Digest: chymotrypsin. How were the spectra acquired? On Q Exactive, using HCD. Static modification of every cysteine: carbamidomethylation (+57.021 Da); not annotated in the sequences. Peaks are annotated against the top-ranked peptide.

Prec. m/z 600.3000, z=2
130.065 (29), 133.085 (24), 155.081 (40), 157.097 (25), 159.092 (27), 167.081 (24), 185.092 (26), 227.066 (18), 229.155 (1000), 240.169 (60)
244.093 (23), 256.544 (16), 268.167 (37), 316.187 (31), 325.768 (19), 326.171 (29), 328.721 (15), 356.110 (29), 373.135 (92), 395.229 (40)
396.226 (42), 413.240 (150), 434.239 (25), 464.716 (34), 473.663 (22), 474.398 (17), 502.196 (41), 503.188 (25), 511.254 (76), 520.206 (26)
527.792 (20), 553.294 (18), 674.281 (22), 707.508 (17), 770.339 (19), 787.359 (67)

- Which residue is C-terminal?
  L/I, leucine or isoleucine.

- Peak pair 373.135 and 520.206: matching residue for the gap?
  The residue matching the gap of 147.071 is phenylalanine (F), residue mass 147.068.

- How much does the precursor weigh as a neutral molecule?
  It is 1198.585 Da, since (m/z − 1.00728) × 2 gives that value.

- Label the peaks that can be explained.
  229.155 [y2], 316.187 [y3], 413.240 [y4], 244.093 [b2], 373.135 [b3], 520.206 [b4], 674.281 [b6], 787.359 [b7], 395.229 [y4-H2O], 227.066 [b2-NH3], 356.110 [b3-NH3], 502.196 [b4-H2O], 770.339 [b7-NH3], 155.081 [int. PG], 157.097 [int. PS-CO], 167.081 [int. PS-H2O], 185.092 [int. PS], 268.167 [int. PGI]

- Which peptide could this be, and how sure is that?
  {"QDEFPGIPSPL": 0.99}

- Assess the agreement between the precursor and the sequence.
  That is an error of -1.3 ppm, since the calculated m/z is 600.3008.

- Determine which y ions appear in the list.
  y2, y3 and y4.

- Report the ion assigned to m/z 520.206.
  The signal at m/z 520.206 corresponds to b4, namely the first 4 residues (QDEF), charge 1+.

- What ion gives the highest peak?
  The signal at m/z 229.155 is annotated y2: the last 2 residues (PL), charge 1+.